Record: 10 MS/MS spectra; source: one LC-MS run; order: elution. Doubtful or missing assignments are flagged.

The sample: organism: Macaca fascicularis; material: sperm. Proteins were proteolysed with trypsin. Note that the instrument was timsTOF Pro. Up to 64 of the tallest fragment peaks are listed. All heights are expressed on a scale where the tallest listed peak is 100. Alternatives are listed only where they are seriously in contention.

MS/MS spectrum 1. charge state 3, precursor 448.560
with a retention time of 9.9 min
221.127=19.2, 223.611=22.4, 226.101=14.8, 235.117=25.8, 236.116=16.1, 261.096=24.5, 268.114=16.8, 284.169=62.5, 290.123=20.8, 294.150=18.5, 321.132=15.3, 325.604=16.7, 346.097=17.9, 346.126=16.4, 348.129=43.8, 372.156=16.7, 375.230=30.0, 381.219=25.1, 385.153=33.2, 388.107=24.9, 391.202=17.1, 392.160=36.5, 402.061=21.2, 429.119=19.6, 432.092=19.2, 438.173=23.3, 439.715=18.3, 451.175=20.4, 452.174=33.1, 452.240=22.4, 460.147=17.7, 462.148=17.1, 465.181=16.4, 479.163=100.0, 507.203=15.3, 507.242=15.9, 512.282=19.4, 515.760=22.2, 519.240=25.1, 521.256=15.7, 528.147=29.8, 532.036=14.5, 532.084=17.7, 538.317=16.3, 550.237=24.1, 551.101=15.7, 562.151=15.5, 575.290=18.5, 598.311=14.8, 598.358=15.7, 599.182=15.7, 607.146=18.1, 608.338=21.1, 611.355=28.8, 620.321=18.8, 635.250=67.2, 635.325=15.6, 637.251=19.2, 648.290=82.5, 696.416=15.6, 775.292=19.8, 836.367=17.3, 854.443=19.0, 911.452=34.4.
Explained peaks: y8 at 911.45, y3 at 375.23, y5 at 611.36, y9-H2O²⁺ at 515.76, y4 at 512.28, y7 at 854.44, y10²⁺ at 575.29
Suggested sequence: PPTHGQDVHVTR
How sure: low, 55%
Not ruled out: none close
Precursor neutral mass: 1342.658 Da

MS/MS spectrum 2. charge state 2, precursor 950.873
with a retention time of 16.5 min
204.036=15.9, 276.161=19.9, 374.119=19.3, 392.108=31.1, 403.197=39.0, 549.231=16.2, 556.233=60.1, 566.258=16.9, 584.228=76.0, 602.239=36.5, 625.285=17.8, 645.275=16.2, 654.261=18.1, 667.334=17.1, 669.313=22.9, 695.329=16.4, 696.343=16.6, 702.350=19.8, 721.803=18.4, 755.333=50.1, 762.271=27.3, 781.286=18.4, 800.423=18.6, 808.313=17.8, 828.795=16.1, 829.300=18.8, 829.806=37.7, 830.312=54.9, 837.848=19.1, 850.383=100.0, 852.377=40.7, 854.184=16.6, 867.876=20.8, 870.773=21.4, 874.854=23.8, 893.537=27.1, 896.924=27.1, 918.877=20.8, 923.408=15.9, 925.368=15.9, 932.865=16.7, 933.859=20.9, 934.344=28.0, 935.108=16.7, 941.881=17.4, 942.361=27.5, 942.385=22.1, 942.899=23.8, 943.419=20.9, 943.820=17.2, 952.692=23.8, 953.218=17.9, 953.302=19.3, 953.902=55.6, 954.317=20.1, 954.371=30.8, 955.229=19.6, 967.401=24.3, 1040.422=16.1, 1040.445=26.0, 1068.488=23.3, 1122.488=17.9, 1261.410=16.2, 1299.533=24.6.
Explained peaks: b5-H2O at 584.23, y13²⁺ at 755.33, y7 at 852.38, y3 at 403.20, b5 at 602.24, b3 at 392.11, b8 at 934.34, b6 at 762.27, y11 at 1299.53, y8 at 967.40, y9 at 1068.49, prec-NH3²⁺ at 942.39, y10-NH3 at 1122.49, prec-H2O²⁺ at 941.88, y4 at 566.26, y4-NH3 at 549.23
Suggested sequence: EM(ox)DPIC(cam)ATN(deam)GQTYNNR
How sure: very low, 25%
Not ruled out: none close
Precursor neutral mass: 1899.731 Da

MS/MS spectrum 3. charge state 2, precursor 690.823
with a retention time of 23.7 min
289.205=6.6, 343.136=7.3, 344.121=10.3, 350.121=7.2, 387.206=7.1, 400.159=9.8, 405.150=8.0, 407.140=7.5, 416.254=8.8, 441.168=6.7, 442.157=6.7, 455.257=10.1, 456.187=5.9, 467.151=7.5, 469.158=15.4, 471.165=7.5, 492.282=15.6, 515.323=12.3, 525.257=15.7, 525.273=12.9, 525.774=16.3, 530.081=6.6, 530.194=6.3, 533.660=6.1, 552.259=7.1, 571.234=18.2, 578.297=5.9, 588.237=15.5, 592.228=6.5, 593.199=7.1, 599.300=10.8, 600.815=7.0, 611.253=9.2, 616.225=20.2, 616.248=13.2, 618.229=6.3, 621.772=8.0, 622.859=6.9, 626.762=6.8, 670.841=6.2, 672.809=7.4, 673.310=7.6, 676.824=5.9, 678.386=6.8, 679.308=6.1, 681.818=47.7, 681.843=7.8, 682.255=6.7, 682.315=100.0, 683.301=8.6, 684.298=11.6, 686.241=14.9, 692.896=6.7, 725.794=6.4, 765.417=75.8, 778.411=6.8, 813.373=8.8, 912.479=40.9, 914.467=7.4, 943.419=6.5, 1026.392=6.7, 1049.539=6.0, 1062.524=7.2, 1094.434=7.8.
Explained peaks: prec-NH3²⁺ at 682.32, y6 at 765.42, prec-H2O²⁺ at 681.82, y7 at 912.48, b5 at 616.23, y8²⁺+i at 525.77, a5 at 588.24, b4 at 469.16, y8²⁺ at 525.27, y4 at 515.32, y3 at 416.25, y5 at 678.39, a4 at 441.17, y8 at 1049.54
Suggested sequence: ESDHFSYVQLR
How sure: high, 99%
Not ruled out: none close
Precursor neutral mass: 1379.631 Da

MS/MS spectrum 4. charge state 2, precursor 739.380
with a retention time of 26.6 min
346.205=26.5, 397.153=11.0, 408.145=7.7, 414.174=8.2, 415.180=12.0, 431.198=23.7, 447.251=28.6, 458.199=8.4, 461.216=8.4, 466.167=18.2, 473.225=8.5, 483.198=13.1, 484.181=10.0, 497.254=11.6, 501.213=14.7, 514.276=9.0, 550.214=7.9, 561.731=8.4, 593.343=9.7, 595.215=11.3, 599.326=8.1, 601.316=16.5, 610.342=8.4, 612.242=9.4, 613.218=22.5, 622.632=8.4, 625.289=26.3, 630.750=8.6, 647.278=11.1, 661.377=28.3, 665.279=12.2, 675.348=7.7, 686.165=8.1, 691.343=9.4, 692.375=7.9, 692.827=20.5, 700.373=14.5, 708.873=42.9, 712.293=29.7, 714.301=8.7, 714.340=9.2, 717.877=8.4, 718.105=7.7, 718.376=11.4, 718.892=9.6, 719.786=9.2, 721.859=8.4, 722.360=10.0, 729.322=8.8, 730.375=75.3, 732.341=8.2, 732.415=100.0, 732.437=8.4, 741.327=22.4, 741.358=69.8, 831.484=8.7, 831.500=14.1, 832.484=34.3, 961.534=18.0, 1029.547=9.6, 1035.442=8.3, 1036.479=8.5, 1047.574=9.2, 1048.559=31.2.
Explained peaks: y8 at 732.42, prec-H2O²⁺ at 730.38, y5 at 447.25, y7 at 661.38, y4 at 346.21, b3 at 431.20, y12-NH3²⁺ at 601.32, b4-NH3 at 501.21, y9 at 831.50, b5 at 647.28, y11-H2O at 1029.55, y11 at 1047.57, b6-NH3 at 729.32, b3-NH3 at 414.17, y13²⁺ at 675.35
Suggested sequence: QMK(carb)SEVATLTAAGK
How sure: medium, 80%
Not ruled out: (carb)-QMKSEVATLTAAGK (very low, 5%)
Too few site-determining ions to place the modification firmly.
Precursor neutral mass: 1476.745 Da

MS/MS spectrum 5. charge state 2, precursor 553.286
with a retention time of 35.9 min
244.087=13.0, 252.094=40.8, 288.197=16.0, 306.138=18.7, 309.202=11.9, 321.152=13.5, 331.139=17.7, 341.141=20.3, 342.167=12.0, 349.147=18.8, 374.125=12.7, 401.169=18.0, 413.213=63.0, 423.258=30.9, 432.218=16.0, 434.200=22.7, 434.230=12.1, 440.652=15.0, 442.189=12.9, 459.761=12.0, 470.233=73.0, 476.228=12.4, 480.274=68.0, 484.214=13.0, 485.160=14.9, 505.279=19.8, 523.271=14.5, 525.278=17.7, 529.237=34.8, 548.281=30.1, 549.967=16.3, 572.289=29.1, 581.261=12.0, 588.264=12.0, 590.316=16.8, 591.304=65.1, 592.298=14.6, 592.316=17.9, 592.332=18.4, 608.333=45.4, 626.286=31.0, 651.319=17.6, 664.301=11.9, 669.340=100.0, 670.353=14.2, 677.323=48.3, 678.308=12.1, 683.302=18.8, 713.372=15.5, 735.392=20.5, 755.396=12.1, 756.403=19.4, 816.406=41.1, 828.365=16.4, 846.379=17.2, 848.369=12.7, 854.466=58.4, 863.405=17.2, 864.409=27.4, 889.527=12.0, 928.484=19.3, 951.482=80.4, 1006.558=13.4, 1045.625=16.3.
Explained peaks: y8 at 951.48, y4 at 480.27, y5-NH3 at 591.30, y7 at 854.47, y5 at 608.33, b3 at 252.09, b6 at 626.29, y3 at 423.26, QGY internal at 349.15, b7 at 683.30, b8 at 846.38, b8-H2O at 828.37, VFQG internal at 432.22, y6 at 755.40
Suggested sequence: GPN(-nh3)VFQGYLK
How sure: medium, 75%
Not ruled out: none close
Precursor neutral mass: 1104.557 Da

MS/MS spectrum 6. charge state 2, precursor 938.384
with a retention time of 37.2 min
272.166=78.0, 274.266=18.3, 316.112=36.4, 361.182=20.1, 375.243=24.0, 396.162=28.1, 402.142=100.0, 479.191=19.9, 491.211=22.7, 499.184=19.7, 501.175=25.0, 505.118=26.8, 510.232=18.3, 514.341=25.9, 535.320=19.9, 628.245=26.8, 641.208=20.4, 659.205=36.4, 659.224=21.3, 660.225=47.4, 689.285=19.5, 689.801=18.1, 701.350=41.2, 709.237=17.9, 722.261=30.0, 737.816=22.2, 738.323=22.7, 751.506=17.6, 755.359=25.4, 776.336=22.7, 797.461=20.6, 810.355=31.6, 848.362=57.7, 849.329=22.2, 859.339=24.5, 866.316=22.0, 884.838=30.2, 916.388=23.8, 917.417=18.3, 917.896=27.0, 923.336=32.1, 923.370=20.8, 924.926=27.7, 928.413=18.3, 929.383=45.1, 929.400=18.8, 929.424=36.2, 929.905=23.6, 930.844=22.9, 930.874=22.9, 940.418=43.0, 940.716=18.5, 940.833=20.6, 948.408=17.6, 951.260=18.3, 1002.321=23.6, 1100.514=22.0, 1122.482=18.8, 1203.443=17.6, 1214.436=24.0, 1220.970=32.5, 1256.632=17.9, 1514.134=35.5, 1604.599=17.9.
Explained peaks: b4 at 402.14, y2 at 272.17, prec-H2O²⁺ at 929.38, y6 at 701.35, y13²⁺+i at 738.32, y13²⁺ at 737.82, b6 at 659.22, b6-H2O at 641.21, b5 at 499.18, y12²⁺ at 689.29, b15 at 1604.60, y8 at 948.41
Suggested sequence: PC(cam)GSPC(cam)PATC(cam)SSLNDPR
How sure: fairly high, 85%
Not ruled out: none close
Precursor neutral mass: 1874.753 Da

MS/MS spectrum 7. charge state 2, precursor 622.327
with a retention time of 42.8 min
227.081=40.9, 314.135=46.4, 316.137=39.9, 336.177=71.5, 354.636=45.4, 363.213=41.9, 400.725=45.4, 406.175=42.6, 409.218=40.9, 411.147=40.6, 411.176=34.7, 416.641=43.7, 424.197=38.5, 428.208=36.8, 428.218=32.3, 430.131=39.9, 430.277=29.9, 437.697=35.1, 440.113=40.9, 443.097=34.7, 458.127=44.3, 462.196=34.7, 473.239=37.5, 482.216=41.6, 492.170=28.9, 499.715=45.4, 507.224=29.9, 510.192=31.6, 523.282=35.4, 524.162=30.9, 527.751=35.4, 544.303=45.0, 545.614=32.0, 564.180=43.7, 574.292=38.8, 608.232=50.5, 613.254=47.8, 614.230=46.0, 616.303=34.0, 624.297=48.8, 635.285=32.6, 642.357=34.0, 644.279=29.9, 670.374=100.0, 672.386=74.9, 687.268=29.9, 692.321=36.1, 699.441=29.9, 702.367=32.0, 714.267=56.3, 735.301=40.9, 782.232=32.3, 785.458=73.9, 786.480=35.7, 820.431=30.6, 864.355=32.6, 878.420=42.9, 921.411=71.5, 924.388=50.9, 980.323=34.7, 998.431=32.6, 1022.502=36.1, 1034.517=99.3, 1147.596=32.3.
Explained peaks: no ion series assigned
Suggested sequence: unidentified
Precursor neutral mass: 1242.639 Da

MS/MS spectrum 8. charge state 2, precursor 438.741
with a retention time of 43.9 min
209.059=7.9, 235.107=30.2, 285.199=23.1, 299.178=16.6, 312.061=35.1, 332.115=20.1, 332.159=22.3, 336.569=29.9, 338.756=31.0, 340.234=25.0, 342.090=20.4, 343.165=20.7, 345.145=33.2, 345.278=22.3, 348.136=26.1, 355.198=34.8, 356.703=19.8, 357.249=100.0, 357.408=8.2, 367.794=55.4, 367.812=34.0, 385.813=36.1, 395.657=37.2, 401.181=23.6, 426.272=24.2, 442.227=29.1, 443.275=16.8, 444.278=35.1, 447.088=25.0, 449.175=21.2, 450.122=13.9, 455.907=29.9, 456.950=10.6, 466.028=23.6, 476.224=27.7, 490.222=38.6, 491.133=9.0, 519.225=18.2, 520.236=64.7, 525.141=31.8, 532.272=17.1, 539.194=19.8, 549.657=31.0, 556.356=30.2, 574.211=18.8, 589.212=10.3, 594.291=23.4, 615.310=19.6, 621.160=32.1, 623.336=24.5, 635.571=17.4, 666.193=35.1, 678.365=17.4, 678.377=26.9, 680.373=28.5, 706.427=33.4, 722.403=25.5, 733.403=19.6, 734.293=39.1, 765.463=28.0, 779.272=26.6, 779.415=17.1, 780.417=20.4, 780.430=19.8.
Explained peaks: y3 at 357.25, b5 at 520.24, y4 at 444.28, y6 at 678.38, y4-H2O at 426.27, y7 at 779.42
Suggested sequence: PTSFSPLK
How sure: fairly high, 90%
Not ruled out: none close
Precursor neutral mass: 875.467 Da

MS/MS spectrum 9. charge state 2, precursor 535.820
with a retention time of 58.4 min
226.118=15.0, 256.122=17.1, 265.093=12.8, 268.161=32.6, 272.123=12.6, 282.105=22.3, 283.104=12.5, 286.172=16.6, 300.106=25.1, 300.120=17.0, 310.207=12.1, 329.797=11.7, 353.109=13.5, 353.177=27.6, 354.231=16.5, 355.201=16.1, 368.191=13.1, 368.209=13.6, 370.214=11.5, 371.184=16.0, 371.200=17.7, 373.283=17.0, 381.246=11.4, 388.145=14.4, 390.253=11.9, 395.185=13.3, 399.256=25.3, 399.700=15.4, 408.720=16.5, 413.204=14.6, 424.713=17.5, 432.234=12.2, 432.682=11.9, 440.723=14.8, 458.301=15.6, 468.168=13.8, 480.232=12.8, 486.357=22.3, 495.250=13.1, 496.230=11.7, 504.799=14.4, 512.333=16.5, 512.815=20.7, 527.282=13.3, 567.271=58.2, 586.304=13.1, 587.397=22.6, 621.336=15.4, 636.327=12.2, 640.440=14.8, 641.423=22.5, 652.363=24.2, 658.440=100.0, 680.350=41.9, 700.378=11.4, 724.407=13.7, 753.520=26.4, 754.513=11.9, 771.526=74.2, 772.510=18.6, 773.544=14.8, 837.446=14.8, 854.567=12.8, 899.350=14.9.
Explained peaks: y6 at 658.44, y7 at 771.53, b6-H2O at 567.27, b7-H2O at 680.35, y7-H2O at 753.52, IATI internal at 399.26, y6-NH3 at 641.42, b3-H2O at 282.11, y4 at 486.36, b3 at 300.12, y3 at 373.28, IAT internal at 286.17, y6-H2O at 640.44, b4 at 413.20, y8 at 854.57, a3 at 272.12, y7-NH3 at 754.51
Suggested sequence: DTT(-h2o)IATILLK
How sure: low, 40%
Not ruled out: DTT(-h2o)LATILLK (low, 40%)
Leucine and isoleucine cannot be told apart here.
Precursor neutral mass: 1069.625 Da

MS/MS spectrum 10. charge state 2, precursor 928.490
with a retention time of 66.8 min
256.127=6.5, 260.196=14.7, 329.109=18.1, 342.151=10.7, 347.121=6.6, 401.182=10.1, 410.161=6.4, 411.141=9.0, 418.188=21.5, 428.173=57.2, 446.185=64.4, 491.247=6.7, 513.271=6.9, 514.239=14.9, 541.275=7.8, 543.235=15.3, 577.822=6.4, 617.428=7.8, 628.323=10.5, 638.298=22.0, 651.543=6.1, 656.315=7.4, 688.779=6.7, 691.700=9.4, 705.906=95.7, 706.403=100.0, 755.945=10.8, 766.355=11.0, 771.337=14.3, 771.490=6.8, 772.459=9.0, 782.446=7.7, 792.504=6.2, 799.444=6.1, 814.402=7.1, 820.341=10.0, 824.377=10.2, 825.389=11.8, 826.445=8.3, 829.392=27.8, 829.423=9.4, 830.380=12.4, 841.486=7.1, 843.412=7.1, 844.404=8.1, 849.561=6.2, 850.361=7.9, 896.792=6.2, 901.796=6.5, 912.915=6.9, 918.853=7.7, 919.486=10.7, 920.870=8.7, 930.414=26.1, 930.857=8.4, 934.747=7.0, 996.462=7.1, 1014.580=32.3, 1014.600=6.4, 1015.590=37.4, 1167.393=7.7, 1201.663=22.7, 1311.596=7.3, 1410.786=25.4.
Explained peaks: y14²⁺+i at 706.40, y14²⁺ at 705.91, b5 at 446.19, b5-H2O at 428.17, y14 at 1410.79, b7-H2O at 638.30, a5 at 418.19, b4-H2O at 329.11, b6 at 543.24, y2 at 260.20, prec-H2O²⁺ at 919.49, a7 at 628.32, b8-H2O at 824.38, PLWSG internal at 541.28, b7 at 656.32, b4 at 347.12, y11 at 1014.60
Suggested sequence: GDSSVPLWSGVNVAGVALK
How sure: medium, 65%
Not ruled out: none close
Precursor neutral mass: 1854.965 Da